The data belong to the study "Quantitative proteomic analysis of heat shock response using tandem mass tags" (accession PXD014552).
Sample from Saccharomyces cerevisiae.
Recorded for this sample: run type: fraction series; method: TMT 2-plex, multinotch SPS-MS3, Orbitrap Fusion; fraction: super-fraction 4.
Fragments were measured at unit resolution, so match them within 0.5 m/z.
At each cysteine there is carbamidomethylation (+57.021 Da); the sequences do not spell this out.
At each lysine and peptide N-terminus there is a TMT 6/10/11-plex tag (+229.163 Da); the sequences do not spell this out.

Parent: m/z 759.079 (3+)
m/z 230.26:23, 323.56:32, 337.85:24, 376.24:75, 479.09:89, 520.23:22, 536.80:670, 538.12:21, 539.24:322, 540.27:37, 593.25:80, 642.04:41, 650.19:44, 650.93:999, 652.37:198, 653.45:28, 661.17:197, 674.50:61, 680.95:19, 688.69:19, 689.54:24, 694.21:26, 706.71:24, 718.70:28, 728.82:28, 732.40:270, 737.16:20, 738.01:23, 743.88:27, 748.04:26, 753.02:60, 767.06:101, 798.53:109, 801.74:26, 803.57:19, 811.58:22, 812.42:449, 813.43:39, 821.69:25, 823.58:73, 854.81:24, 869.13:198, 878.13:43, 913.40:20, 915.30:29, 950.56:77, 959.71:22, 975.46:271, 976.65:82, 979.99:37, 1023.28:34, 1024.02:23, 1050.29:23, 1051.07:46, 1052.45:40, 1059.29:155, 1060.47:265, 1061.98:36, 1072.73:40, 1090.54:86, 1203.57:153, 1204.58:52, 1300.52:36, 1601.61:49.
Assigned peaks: 337.85 b(2)++, 376.24 y(1), 536.80 b(6)++, 539.24 y(2), 540.27 y(2) M+1, 650.93 b(8)++, 652.37 y(3), 653.45 y(3) M+1, 674.50 b(2), 732.40 b(9)++, 743.88 y(10)-H2O++, 812.42 y(4), 813.43 y(4) M+1, 869.13 b(11)++, 950.56 b(12)++, 975.46 y(5), 976.65 y(5) M+1, 979.99 y(12)++, 1090.54 y(6), 1203.57 y(7), 1204.58 y(7) M+1, 1601.61 y(11)
Proposed peptides: {"SKPGEDLDYCIYK": "99%"}
Mods: only the fixed ones
Molecular formula: C94[13C]12H166N19[15N]3O30S
Monoisotopic mass: 2274.2175 Da
Intensity explained: 67%
Source protein: Oxysterol-binding protein homolog 6 (OSH6, Q02201)
Residues: 380-392
Species: Saccharomyces cerevisiae